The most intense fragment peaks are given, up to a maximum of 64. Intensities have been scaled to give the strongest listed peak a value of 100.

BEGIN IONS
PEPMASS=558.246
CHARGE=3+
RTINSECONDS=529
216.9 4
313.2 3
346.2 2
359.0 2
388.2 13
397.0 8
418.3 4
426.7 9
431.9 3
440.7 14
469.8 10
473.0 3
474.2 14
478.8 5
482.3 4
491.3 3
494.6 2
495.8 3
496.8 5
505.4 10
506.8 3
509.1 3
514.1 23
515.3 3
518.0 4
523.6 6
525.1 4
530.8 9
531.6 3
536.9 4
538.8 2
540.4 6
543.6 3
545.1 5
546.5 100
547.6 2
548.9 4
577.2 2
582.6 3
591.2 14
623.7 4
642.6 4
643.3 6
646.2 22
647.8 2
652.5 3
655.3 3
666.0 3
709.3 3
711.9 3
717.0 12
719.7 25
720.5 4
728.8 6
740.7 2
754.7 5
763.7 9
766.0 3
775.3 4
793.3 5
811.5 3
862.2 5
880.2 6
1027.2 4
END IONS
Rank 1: DTDRDNYM[Oxidation]TAQQAK, confident, 99%
Formula: C66H105N21O28S
Share of listed intensity explained: 32%
Backbone bonds with an ion: 8 of 13
Species: Trichococcus patagoniensis
Measured neutral mass: 1671.716 Da
Residues whose order the peaks leave open: D1-T2, D3-N6, Q12-A13
Interpreted peaks:
m/z 346.2: y3+
m/z 474.2: y4+
m/z 545.1: y5+
m/z 646.2: y6+
m/z 793.3: y7+
m/z 478.8: y8++
m/z 216.9: b2+
m/z 717.0: b6+
m/z 880.2: b7+
m/z 440.7: b7++
m/z 1027.2: b8+
m/z 514.1: b8++
m/z 763.7: b13++
m/z 388.2: y7-H2O++
m/z 591.2: b10-H2O++

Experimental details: Species of origin: Trichococcus patagoniensis. The study examines cold adaptation in the psychrotolerant bacterium Trichococcus patagoniensis, which grows best at 30 °C but can grow below 0 °C and produces exopolysaccharide in the cold. Proteomes of cells grown at 0 °C and 30 °C were compared in quadruplicate cultures. Each sample was split into 4 gel slices, and the exopolysaccharide was characterised. Conditions of this sample: strain: DSM 18806T; material: cells; treatment: growth at 30 °C; extract: French press lysate, in-gel tryptic digest; fraction: gel slice d. Digestion enzyme: trypsin. Mass spectrometer: LTQ Orbitrap. Fragmentation method: CID. The fragment scans are low resolution (about ±0.5 m/z).